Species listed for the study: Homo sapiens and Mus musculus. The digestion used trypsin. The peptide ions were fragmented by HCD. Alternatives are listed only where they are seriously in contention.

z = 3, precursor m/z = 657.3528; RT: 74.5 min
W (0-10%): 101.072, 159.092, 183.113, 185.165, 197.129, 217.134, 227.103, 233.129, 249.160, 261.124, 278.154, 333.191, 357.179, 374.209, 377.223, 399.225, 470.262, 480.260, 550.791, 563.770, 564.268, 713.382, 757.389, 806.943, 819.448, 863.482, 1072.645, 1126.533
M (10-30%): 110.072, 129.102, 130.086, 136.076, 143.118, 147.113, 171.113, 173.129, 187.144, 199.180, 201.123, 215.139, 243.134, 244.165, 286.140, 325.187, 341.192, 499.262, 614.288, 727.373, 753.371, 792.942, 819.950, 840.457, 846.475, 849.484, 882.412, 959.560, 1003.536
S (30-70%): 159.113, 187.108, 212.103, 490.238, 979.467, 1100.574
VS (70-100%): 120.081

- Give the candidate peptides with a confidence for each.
  LGLDFPNLPYLIDGTH(cam)K
ID confidence: fairly high, 90%

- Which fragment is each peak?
  110.072 [imm(H)], 120.081 [imm(F)], 129.102 [y1-H2O], 130.086 [y1-NH3], 136.076 [imm(Y)], 143.118 [a2], 147.113 [y1], 171.113 [b2], 286.140 [internal GLD], 325.187 [internal PNL], 341.192 [y2], 374.209 [internal LPY], 399.225 [b4], 499.262 [y4], 550.791 [y9^2], 614.288 [y5], 727.373 [y6], 757.389 [b7], 840.457 [y7], 1100.574 [y9]

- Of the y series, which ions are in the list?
  y1, y2, y4, y5, y6, y7 and y9.